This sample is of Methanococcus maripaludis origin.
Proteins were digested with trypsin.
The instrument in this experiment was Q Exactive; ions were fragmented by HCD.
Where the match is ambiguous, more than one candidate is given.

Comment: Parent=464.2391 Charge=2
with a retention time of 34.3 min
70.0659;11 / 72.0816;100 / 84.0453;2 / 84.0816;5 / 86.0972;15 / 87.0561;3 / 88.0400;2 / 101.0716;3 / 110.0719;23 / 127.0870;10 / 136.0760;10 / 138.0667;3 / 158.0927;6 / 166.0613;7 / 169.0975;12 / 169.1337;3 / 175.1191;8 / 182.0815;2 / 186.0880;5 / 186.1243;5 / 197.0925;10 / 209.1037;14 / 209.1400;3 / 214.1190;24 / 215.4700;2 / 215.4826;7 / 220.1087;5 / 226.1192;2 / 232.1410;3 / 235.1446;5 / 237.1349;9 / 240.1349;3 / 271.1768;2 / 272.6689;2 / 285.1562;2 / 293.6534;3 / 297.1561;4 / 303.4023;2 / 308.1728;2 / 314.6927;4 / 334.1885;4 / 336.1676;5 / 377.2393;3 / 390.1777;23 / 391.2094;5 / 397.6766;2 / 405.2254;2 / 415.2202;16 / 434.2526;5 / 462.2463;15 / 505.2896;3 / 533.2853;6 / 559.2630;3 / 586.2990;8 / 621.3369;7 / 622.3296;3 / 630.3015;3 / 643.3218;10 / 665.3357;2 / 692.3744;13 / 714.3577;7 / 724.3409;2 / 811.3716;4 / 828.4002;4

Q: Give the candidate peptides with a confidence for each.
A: VNAGPVHAY - 99%

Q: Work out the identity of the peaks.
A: 72.0816: immonium V, 214.1190: b_2, 110.0719: immonium H, 390.1777: y_3, 209.1037: internal HA, 70.0659: immonium P, 643.3218: y_6, 197.0925: b_2-NH3, 136.0760: immonium Y, 237.1349: internal VH, 586.2990: y_5, 714.3577: y_7, 158.0927: internal NA-CO, 391.2094: internal GPVH, 186.0880: internal NA, 186.1243: a_2, 334.1885: internal PVH, 811.3716: y_8-NH3, 828.4002: y_8, 293.6534: y_5^2, 87.0561: immonium N, 209.1400: internal VH-CO, 405.2254: internal PVHA, 308.1728: internal VHA, 285.1562: b_3, 226.1192: internal AGP, 182.0815: y_1

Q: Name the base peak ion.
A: That peak, m/z 72.0816, is immonium V: the immonium ion of valine.